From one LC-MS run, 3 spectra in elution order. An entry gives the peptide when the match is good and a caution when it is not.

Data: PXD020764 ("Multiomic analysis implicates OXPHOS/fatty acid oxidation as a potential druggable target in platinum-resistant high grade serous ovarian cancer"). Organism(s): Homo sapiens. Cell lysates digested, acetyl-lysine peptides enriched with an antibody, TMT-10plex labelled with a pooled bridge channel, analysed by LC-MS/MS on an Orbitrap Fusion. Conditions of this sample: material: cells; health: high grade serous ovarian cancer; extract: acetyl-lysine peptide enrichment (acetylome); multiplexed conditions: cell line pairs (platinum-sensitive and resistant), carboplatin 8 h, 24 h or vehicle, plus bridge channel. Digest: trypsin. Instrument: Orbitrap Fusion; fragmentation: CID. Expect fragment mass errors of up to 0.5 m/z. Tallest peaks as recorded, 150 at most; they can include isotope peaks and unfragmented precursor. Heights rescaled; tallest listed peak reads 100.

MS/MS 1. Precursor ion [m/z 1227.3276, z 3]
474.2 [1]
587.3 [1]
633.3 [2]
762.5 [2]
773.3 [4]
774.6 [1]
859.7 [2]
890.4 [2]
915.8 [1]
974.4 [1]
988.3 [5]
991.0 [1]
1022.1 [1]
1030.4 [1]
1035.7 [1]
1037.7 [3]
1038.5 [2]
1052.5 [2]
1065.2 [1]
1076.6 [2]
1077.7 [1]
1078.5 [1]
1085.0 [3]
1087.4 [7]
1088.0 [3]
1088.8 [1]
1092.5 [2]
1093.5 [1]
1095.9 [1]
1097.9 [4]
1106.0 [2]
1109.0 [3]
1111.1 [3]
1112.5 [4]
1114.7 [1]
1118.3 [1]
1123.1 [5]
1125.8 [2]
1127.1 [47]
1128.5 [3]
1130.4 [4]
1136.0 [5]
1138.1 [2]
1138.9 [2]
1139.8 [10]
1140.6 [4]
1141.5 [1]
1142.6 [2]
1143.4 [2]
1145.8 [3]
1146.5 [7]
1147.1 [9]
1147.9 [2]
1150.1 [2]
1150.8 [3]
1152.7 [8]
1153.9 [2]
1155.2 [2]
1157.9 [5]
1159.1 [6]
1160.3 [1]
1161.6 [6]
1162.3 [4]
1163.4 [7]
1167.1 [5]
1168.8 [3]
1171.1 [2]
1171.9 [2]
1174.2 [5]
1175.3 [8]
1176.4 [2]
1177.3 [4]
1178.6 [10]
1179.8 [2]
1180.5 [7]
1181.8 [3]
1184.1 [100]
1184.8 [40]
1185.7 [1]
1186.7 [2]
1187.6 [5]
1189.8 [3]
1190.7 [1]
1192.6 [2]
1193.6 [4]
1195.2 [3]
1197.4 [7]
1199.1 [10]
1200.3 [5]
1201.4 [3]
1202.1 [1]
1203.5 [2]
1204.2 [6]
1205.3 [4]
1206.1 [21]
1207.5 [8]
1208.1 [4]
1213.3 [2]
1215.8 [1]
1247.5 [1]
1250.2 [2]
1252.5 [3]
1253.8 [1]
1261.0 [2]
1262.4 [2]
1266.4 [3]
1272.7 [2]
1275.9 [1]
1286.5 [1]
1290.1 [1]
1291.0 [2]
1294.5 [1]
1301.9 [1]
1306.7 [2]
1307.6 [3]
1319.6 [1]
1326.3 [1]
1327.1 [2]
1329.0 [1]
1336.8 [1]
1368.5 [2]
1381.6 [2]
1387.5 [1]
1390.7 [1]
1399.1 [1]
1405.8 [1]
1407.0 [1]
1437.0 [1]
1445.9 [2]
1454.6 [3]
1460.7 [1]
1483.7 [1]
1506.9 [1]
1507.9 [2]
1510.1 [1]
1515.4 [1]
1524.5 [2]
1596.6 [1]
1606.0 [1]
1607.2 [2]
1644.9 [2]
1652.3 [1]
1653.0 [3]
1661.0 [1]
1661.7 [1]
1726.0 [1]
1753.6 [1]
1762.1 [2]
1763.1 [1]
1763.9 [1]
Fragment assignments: 762.5 y5, 773.3 b5, 988.3 b13^2, 1037.7 b14^2 +V, 1178.6 b17-H2O^2 or b17-NH3^2
Proposed sequence: [TMT6plex]-MLLADQGQSWK[TMT6plex]EEVVTVETWQEGSLK[TMT6plex] as its M+1 isotope
Assignment confidence: very weak
Runners-up: [TMT6plex]-MLLADQGQ[Deamidated]SWK[TMT6plex]EEVVTVETWQEGSLK[TMT6plex] (very weak); [TMT6plex]-MLLADQ[Deamidated]GQSWK[TMT6plex]EEVVTVETWQEGSLK[TMT6plex] (very weak)
Measured neutral mass: 3678.961 Da (M+1 peak)

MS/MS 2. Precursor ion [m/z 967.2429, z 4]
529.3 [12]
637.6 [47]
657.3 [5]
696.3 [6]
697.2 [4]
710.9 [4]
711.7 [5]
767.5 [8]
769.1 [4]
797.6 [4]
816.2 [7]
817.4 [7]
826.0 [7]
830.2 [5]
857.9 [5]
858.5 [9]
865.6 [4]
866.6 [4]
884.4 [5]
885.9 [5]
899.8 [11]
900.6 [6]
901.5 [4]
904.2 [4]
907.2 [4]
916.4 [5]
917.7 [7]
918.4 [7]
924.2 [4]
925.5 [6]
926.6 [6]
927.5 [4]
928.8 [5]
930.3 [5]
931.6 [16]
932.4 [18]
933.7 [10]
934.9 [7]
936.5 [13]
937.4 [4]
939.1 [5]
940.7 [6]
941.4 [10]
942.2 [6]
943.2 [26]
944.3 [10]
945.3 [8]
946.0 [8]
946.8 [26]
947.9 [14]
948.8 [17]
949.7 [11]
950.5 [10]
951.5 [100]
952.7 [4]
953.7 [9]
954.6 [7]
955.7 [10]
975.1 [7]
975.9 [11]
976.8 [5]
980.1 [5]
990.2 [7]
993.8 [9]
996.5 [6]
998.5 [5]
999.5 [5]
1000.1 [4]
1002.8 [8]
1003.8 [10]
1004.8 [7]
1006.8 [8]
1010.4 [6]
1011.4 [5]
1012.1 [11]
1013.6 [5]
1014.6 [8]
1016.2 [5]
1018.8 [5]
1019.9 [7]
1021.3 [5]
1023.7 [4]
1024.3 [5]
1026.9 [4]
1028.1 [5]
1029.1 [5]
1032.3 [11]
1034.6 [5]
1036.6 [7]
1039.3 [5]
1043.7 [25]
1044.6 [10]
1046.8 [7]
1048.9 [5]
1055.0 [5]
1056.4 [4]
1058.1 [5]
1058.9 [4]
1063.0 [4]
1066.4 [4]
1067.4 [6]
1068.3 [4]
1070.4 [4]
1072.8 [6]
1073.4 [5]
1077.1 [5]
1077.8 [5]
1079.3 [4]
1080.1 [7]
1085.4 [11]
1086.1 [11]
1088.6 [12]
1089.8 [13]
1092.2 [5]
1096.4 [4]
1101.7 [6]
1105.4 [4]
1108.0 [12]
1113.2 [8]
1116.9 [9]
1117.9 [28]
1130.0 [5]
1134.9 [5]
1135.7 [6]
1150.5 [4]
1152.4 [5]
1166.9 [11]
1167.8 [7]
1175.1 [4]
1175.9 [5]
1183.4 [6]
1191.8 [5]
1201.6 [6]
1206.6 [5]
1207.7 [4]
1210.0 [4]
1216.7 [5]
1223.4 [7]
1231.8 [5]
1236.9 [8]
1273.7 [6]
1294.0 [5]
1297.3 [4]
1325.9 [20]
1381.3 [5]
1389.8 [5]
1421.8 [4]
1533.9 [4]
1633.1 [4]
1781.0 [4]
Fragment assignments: -
Proposed sequence: not identified
Measured neutral mass: 3864.942 Da

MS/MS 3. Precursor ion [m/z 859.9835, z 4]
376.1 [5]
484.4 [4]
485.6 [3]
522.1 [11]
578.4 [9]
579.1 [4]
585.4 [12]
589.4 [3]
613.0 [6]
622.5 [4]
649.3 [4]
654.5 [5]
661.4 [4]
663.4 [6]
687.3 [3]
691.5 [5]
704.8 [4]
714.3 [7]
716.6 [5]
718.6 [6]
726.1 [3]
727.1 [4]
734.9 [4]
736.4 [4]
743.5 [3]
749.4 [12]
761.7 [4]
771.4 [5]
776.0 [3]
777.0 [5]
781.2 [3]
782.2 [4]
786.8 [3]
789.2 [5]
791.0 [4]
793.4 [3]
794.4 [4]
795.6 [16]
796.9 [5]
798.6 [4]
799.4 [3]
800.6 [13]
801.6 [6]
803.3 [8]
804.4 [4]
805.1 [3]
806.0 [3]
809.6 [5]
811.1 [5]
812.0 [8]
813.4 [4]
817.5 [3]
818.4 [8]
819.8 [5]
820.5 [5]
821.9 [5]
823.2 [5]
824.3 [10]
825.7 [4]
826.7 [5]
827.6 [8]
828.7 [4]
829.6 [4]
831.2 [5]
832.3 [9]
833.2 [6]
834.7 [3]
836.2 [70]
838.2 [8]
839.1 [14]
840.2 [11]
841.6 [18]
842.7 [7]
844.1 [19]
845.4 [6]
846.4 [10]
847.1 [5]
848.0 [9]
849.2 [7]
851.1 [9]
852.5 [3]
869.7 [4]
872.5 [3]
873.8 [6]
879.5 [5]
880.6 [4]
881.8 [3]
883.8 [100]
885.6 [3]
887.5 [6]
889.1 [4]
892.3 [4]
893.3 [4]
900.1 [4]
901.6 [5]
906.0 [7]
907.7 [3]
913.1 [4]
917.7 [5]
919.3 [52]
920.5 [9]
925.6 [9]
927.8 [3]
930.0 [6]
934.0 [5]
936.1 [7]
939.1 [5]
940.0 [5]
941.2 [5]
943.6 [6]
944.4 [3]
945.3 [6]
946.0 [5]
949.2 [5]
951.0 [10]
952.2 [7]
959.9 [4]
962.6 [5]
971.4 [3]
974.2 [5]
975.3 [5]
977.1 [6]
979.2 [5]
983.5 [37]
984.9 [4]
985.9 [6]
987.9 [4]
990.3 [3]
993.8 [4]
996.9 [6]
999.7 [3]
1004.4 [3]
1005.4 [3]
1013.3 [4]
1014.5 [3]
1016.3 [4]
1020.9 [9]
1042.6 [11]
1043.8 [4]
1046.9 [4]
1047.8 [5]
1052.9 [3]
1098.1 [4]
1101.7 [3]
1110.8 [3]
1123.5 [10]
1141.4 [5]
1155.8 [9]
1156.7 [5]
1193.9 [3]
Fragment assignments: 883.8 y11^2, 919.3 y12^2 +A, 1042.6 b6, 1155.8 b7 +I, 578.4 b7^2, 800.6 b11^2, 836.2 b12^2 +A, 585.4 b3-H2O, 983.5 y13^2 or b15-H2O^2, 1156.7 b7 iso1
Proposed sequence: [TMT6plex]-LFLIYYISTQQAPSEADLEQYK[TMT6plex]K[TMT6plex] as its M+1 isotope
Assignment confidence: very strong
Share of listed intensity explained: 30%
Measured neutral mass: 3435.905 Da (M+1 peak)
Residues the ladder does not order: L1-Y6, S8-Q11, P13-K23